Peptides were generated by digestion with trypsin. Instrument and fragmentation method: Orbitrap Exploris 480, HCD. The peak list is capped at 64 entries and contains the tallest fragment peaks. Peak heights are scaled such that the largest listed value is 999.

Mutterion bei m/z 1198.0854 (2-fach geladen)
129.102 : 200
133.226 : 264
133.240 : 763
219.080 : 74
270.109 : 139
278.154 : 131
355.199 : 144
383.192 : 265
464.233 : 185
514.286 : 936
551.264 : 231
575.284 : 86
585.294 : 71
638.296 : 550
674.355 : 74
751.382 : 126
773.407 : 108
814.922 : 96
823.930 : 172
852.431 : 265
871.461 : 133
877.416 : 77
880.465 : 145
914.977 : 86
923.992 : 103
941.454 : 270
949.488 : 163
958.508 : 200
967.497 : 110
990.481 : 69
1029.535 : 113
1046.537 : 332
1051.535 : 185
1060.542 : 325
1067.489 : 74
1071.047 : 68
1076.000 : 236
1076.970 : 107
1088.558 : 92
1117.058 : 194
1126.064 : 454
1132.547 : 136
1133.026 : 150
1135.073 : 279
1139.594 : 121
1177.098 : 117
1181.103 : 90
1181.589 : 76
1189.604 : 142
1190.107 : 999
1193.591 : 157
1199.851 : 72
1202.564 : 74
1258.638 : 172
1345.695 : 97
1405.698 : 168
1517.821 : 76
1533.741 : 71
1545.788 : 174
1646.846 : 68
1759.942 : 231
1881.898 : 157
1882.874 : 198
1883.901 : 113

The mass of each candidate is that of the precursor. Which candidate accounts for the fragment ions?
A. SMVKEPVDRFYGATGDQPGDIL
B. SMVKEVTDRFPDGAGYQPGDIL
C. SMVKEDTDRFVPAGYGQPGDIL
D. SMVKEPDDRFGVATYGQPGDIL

Selected: B, SMVKEVTDRFPDGAGYQPGDIL. Matched b and y fragment ions: 9 for A, 15 for B, 11 for C and 9 for D.

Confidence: 0.99
Annotation: 514.286: y5, 990.481: y10, 1202.564: y12, 219.080: b2, 575.284: b5, 674.355: b6, 1046.537: b9, 1193.591: b10, 1405.698: b12, 1533.741: b14, 877.416: b16²⁺, 1881.898: b17, 941.454: b17²⁺, 1076.000: b20²⁺, 1132.547: b21²⁺, 1067.489: b20-NH3²⁺, 270.109: PDG internal, 383.192: PGDI internal